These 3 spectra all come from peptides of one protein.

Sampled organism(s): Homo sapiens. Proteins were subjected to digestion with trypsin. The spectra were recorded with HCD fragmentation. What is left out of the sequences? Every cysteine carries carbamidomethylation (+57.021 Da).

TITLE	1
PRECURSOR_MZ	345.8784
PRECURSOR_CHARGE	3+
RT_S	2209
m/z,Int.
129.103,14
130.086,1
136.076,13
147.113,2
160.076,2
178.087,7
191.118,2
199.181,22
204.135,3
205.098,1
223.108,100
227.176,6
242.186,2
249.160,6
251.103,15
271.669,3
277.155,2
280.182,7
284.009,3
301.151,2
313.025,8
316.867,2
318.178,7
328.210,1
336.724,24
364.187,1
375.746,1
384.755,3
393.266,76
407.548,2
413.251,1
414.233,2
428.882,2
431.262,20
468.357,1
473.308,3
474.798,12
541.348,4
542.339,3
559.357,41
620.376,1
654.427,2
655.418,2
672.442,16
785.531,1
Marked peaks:
ion	m/z
y1 +K	147.113
y2 +G	204.135
y3 +N	318.178
y4 +I	431.262
y5 +K	559.357
y5^2	280.182
y6 +L	672.442
y6^2	336.724
y7 +L	785.531
y7^2	393.266
y8^2 +Y	474.798
y8^3	316.867
b2 +SY	251.103
b3 +L	364.187
y1-H2O	129.103
y1-NH3	130.086
y3-NH3	301.151
y4-H2O	413.251
y4-NH3	414.233
y5-NH3^2	271.669
y6-NH3	655.418
y6-NH3^2	328.210
y7-NH3^2	384.755
a2	223.108
LL-CO internal	199.181
LL internal	227.176
LK internal	242.186
YL-CO internal	249.160
YL internal	277.155
LLKI internal	468.357
imm Y	136.076
Possible sequences:
  SYLLKINGK 99%

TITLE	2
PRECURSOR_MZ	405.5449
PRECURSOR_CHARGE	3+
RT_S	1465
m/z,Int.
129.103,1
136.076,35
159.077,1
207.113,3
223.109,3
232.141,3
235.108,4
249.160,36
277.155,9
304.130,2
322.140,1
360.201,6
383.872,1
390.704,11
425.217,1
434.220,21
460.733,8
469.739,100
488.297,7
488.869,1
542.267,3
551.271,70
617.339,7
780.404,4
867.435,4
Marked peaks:
ion	m/z
y2 +GR	232.141
y3 +Q	360.201
y4 +K	488.297
y5 +E	617.339
y6 +Y	780.404
y6^2	390.704
y7 +S	867.435
y7^2	434.220
y8^2 +A	469.739
y9^2 +Y	551.271
b2 +LY	277.155
y7-H2O^2	425.217
y8-H2O^2	460.733
y9-H2O^2	542.267
a2	249.160
AS internal	159.077
YA-CO internal	207.113
YA internal	235.108
YAS-H2O internal	304.130
YAS internal	322.140
imm Y	136.076
Possible sequences:
  LYASYEKQGR 99%

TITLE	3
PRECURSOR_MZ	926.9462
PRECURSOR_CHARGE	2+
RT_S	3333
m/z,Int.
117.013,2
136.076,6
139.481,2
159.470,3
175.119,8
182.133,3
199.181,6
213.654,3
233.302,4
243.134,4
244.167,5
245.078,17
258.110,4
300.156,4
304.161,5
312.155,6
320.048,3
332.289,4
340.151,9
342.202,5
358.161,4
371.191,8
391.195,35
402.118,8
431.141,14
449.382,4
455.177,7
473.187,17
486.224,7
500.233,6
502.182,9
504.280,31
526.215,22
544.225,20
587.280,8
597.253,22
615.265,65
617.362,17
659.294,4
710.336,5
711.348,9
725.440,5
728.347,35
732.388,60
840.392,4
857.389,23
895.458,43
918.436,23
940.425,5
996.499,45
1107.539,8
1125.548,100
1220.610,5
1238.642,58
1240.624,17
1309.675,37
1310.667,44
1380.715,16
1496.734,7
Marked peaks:
ion	m/z
y1 +R	175.119
y2 +E	304.161
y3 +S	391.195
y4 +L	504.280
y5 +L	617.362
y6 +N(deam)	732.388
y7 +Y	895.458
y8 +T	996.499
y9 +E	1125.548
y10 +I	1238.642
y11 +A	1309.675
y12 +A	1380.715
b2 +ED	245.078
b3 +I	358.161
b4 +D	473.187
b5 +A	544.225
b6 +A	615.265
b7 +I	728.347
b8 +E	857.389
y9-H2O	1107.539
y10-H2O	1220.610
b3-H2O	340.151
b4-H2O	455.177
b5-H2O	526.215
b6-H2O	597.253
b7-H2O	710.336
b9-H2O	940.425
prec-NH3^2	918.436
IE internal	243.134
DAA internal	258.110
IDA internal	300.156
N(deam)LL internal	342.202
IDAA internal	371.191
imm Y	136.076
Possible sequences:
  EDIDAAIETYN(deam)LLSER 99%

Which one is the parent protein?
Ribonucleoside-diphosphate reductase large subunit (RRM1, P23921).

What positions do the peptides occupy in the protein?
SYLLKINGK (154-162), EDIDAAIETYNLLSER (181-196), LYASYEKQGR (370-379).

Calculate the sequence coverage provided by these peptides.
4% (35 of 792 residues).